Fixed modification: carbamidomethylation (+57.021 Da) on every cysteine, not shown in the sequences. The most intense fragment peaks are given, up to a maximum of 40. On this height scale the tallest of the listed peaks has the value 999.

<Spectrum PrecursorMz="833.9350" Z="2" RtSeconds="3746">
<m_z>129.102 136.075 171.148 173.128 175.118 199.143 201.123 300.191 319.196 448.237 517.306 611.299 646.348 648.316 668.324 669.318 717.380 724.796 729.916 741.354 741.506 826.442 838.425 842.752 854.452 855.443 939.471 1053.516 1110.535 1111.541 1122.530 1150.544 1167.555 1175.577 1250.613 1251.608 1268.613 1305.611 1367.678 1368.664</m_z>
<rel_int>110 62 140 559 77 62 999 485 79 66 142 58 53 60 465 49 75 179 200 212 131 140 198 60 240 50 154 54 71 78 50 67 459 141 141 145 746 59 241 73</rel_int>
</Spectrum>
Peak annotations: 129.102 = y1-H2O; 136.075 = immonium Y; 171.148 = internal VV-CO; 173.128 = a2; 199.143 = internal VV; 201.123 = b2; 300.191 = b3; 319.196 = y3; 448.237 = y4; 611.299 = y5; 668.324 = y6; 838.425 = y8; 939.471 = y9; 1053.516 = y10; 1110.535 = y11; 1111.541 = y11 13C; 1150.544 = y12-NH3; 1167.555 = y12; 1268.613 = y13; 1367.678 = y14
Peptide call: TVVVTGGNTGIGYETAK
Confidence in the match: 0.99
Runners-up: none
Modified residues: none
Molecular formula: C72H119N19O26
Mass error: -1.1 ppm
Explained intensity: 69%
Protein: RDH12 (MEDL_59370, A0A8S3UME8)
Neutral mass: 1665.855 Da

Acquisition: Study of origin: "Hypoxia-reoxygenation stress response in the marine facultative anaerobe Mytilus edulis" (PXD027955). Sample origin: Mytilus edulis. Sample conditions: material: digestive gland mitochondria; extract: phosphoprotein enrichment; treatment: normoxic control. The enzyme used for digestion was trypsin. Instrument: Q Exactive.